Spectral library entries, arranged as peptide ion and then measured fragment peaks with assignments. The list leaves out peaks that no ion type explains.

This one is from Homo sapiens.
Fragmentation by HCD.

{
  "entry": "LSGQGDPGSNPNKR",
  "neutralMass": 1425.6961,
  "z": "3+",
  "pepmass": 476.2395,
  "ms2": {"101.071": [13, "imm. Q"], "112.087": [8, "imm. R-NH3"], "145.061": [7, "internal-SG"], "155.082": [9, "internal-PG"], "173.129": [28, "a2"], "175.119": [18, "y1"], "186.087": [11, "internal-GQ"], "201.124": [17, "b2"], "273.120": [5, "internal-SGQ"], "356.156": [5, "internal-PGSN"], "426.721": [6, "y8-NH3^2+"], "435.233": [100, "y8^2+"], "514.309": [16, "y4"], "521.256": [9, "y10^2+"], "576.774": [6, "y11-NH3^2+"], "613.795": [14, "y12^2+"], "628.351": [7, "y5"], "657.313": [19, "y13^2+"], "772.404": [10, "y7"], "869.458": [56, "y8"], "1041.514": [8, "y10"]}
}
Probability: 99%